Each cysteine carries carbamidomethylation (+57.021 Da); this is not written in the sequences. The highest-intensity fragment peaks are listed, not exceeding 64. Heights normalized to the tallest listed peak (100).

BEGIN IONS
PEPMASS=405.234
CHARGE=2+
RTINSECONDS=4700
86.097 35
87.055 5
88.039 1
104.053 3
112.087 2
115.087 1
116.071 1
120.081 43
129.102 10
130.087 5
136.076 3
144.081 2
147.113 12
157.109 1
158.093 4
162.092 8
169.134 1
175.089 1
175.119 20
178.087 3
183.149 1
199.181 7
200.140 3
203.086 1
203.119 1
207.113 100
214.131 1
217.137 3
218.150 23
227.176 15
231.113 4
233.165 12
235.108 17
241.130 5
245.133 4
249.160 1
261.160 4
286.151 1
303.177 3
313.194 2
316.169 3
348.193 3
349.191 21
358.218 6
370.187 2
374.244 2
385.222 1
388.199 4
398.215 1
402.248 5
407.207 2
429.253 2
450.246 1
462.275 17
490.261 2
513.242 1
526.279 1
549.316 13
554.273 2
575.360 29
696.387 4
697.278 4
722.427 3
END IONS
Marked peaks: y1 at 147.113 | y2 at 218.150 | y3 at 349.191 | y4 at 462.275 | y5 at 575.360 | y6 at 722.427 | b2 at 235.108 | b3 at 348.193 | y1-H2O at 129.102 | y1-NH3 at 130.087 | y2-H2O at 200.140 | a2 at 207.113 | int. MA-CO at 175.089 | int. LL-CO at 199.181 | int. MA at 203.086 | int. LM-CO at 217.137 | int. LL at 227.176 | int. FL-CO at 233.165 | int. LM at 245.133 | int. FL at 261.160 | int. LMA at 316.169 | int. LLM at 358.218 | int. FLL at 374.244 | int. LLMA at 429.253 | immonium L/I at 86.097 | immonium M at 104.053 | immonium F at 120.081
Match: SFLLMAK - 0.99
Mods: none
Chemical formula: C38H64N8O9S
Calculated mass: 808.4517 Da
Precursor neutral mass: 808.453 Da
Order taken from the database: none

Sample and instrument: Species sampled: Bombyx mori. The sample: material: whole animal; time: pupa, day 3 post-pupation; stage: pupa. Protease: trypsin. The measurements used Orbitrap Exploris 480 as the mass spectrometer and HCD for fragmentation.